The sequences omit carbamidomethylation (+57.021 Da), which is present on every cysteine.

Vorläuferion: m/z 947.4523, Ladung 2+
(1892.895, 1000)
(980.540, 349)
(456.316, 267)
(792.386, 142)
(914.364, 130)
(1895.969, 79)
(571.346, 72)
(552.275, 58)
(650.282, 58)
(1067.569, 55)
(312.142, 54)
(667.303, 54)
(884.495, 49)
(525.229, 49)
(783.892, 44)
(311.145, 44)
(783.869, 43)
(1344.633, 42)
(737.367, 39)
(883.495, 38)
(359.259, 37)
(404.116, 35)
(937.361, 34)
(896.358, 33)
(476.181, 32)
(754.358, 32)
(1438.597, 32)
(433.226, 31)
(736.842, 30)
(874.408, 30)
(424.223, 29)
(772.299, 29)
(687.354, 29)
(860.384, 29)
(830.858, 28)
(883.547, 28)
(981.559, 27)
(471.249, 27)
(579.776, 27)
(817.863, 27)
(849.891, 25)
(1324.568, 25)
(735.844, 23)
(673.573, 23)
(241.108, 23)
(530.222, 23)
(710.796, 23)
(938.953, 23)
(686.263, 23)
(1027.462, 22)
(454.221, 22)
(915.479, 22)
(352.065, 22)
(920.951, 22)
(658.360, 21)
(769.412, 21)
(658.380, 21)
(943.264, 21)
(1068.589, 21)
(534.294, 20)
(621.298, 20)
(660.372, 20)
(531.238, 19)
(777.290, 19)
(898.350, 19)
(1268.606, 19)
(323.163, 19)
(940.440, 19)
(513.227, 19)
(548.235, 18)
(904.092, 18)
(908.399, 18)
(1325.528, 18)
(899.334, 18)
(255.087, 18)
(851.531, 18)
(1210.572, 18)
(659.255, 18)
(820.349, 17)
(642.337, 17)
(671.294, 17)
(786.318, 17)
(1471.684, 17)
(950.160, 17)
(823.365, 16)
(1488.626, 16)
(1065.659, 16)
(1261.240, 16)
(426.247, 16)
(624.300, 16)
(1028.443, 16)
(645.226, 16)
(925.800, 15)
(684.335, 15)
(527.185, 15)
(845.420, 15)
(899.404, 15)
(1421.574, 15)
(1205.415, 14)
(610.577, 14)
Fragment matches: 359.26: y3; 456.32: y4; 571.35: y5; 658.38: y6; 883.50: y8; 980.54: y9; 1067.57: y10; 534.29: y10^2+; 735.84: y13^2+; 792.39: y14^2+; 311.15: b2; 424.22: b3; 552.28: b4; 667.30: b5; 914.36: b7; 1438.60: b12; 769.41: y7-NH3; 1210.57: y11-NH3; 783.87: y14-NH3^2+; 650.28: b5-NH3; 896.36: b7-H2O; 1421.57: b12-NH3; 938.95: precursor-NH3^2+; 525.23: int. PPQSD; 624.30: int. PQSDPV
Top candidate: FYLQDCSPPQSDPVLK
Chance of being right: 0.99
Share of listed intensity explained: 37%
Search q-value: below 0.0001
Source protein: Glyoxalase domain-containing protein 4 (GLOD4, A0AAF6DM94)
Protein positions: 125-140
Taxon: Bos taurus

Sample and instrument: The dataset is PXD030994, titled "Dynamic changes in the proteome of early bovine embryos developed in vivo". Taxonomy: Bos taurus. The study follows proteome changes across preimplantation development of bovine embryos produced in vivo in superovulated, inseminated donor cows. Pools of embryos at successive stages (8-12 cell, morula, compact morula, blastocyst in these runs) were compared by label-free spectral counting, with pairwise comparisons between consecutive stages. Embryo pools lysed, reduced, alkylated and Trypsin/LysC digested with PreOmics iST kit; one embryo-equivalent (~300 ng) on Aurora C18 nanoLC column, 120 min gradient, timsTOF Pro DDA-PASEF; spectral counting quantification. The sample: strain: Holstein (donor dams); material: pooled embryos; setting: developed in vivo; time: blastocyst. Proteins were cut into peptides with trypsin. The data come from timsTOF Pro.